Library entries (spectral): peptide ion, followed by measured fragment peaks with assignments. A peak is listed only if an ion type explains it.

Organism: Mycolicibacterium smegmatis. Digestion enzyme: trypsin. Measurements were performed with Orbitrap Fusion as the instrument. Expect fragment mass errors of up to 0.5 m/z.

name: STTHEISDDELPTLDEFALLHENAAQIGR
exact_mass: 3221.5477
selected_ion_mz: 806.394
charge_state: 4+
mzs: [171.11,175.18,427.19,430.21,498.51,544.34,556.20,558.55,665.81,669.31,720.41,729.49,756.50,784.77,842.65,858.56,899.18,949.74,986.45,995.55,996.55,998.32,1108.65,1109.55,1115.48,1116.44,1228.65]
intensities: [32,22,45,22,31,25,50,19,61,35,34,28,23,24,40,36,32,38,38,73,39,100,36,23,74,49,29]
ann: ["b2-18","y1","b4","y8(2+)","y9(2+)","y5","b5","b10(2+)","y18(3+)","b6","y13(2+)","y7","b7","y21(3+) or y14(2+)","y15(2+)","y8","y16(2+)","y17(2+)","b9","y9","y9+i","y18(2+)","y10","y10+i","b10","b10+i","b11"]
Est. probability: 99%